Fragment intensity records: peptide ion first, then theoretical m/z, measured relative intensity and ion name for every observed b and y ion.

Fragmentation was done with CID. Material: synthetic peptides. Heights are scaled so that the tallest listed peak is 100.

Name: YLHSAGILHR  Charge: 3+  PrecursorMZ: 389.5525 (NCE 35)
156.593|3 "y2++"
175.119|9 "y1"
213.135|11 "y3++"
251.126|3 "b4++"
269.677|4 "y4++"
277.155|17 "b2"
298.187|4 "y5++"
312.178|32 "y2"
315.156|1 "b6++"
333.706|3 "y6++"
371.698|44 "b7++"
377.222|11 "y7++"
414.214|10 "b3"
425.262|33 "y3"
428.240|3 "b8++"
445.751|100 "y8++"
496.769|6 "b9++"
501.246|2 "b4"
502.293|11 "y9++"
538.346|2 "y4"
595.367|3 "y5"
629.304|8 "b6"
666.405|7 "y6"
742.388|11 "b7"

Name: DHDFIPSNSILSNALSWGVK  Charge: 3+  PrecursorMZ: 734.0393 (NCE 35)
246.181|4 "y2"
288.661|2 "y5++"
303.203|12 "y3"
363.166|2 "b6++"
368.120|4 "b3"
406.682|1 "b7++"
463.704|3 "b8++"
481.259|2 "y9++"
489.282|19 "y4"
507.220|10 "b9++"
515.188|3 "b4"
537.801|10 "y10++"
563.762|12 "b10++"
576.314|33 "y5"
594.343|4 "y11++"
620.304|27 "b11++"
628.273|33 "b5"
637.859|5 "y12++"
663.820|21 "b12++"
689.398|47 "y6"
694.880|2 "y13++"
720.841|8 "b13++"
725.325|100 "b6"
756.360|46 "b14++"
760.435|14 "y7"
786.923|10 "y15++"
812.902|52 "b15++"
843.465|32 "y16++"
856.418|30 "b16++"
874.478|19 "y8"
916.999|18 "y17++"
926.400|4 "b8"
949.458|38 "b17++"
961.510|38 "y9"
974.512|2 "y18++"
977.968|27 "b18++"
1013.432|12 "b9"
1027.503|87 "b19++"
1074.594|23 "y10"
1126.516|10 "b10"
1187.678|1 "y11"
1239.600|2 "b11"
1274.710|1 "y12"

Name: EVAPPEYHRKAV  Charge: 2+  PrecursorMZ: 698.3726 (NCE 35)
229.118|2 "b2"
317.218|2 "y3"
387.224|1 "y6++"
473.319|3 "y4"
494.261|2 "b5"
500.272|4 "y8++"
548.799|100 "y9++"
584.317|25 "y10++"
604.315|7 "b10++"
610.378|4 "y5"
623.304|3 "b6"
633.851|8 "y11++"
639.833|9 "b11++"
773.442|6 "y6"
786.367|2 "b7"
902.484|2 "y7"
923.426|1 "b8"
999.537|6 "y8"
1096.590|5 "y9"
1167.627|2 "y10"

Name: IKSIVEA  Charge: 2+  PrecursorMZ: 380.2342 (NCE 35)
219.098|32 "y2"
242.186|38 "b2"
271.189|2 "b5++"
318.166|28 "y3"
323.692|2 "y6++"
329.218|2 "b3"
335.710|72 "b6++"
431.250|1 "y4"
442.302|21 "b4"
518.282|39 "y5"
541.371|74 "b5"
646.377|9 "y6"
670.413|100 "b6"

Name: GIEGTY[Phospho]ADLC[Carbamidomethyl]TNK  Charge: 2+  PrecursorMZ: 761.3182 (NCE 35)
261.156|3 "y2"
300.155|7 "b3"
357.177|8 "b4"
362.203|17 "y3"
375.676|4 "y6++"
411.195|2 "y7++"
458.225|9 "b5"
522.234|48 "y4"
532.710|5 "y8++"
583.233|7 "y9++"
611.744|17 "y10++"
635.318|25 "y5"
676.265|100 "y11++"
701.254|15 "b6"
732.807|11 "y12++"
750.345|28 "y6"
772.291|5 "b7"
821.382|45 "y7"
887.318|13 "b8"
1000.402|21 "b9"
1064.412|43 "y8"
1160.433|13 "b10"
1165.459|14 "y9"
1222.481|53 "y10"
1261.481|5 "b11"
1351.524|3 "y11"
1375.524|9 "b12"

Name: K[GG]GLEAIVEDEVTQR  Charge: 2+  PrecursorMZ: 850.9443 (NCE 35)
300.167|5 "b2"
303.178|2 "y2"
404.225|15 "y3"
413.251|18 "b3"
438.707|2 "y7++"
488.241|2 "y8++"
503.294|10 "y4"
542.293|18 "b4"
544.783|2 "y9++"
580.301|1 "y10++"
613.330|22 "b5"
632.336|29 "y5"
644.823|2 "y11++"
649.335|2 "b11++"
699.859|4 "b12++"
701.365|3 "y12++"
726.414|59 "b6"
729.875|4 "y13++"
747.363|33 "y6"
825.483|46 "b7"
876.406|55 "y7"
954.525|17 "b8"
975.474|100 "y8"
1069.552|12 "b9"
1088.558|43 "y9"
1159.595|50 "y10"
1198.595|7 "b10"
1288.638|24 "y11"
1297.663|16 "b11"
1398.711|2 "b12"
1401.722|9 "y12"
1458.743|5 "y13"
1526.770|5 "b13"

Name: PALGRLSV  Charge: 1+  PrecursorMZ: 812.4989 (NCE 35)
282.181|15 "b3"
339.203|8 "b4"
474.303|4 "y4"
495.304|100 "b5"
531.325|13 "y5"
608.388|22 "b6"
644.409|12 "y6"
695.420|45 "b7"
715.446|12 "y7"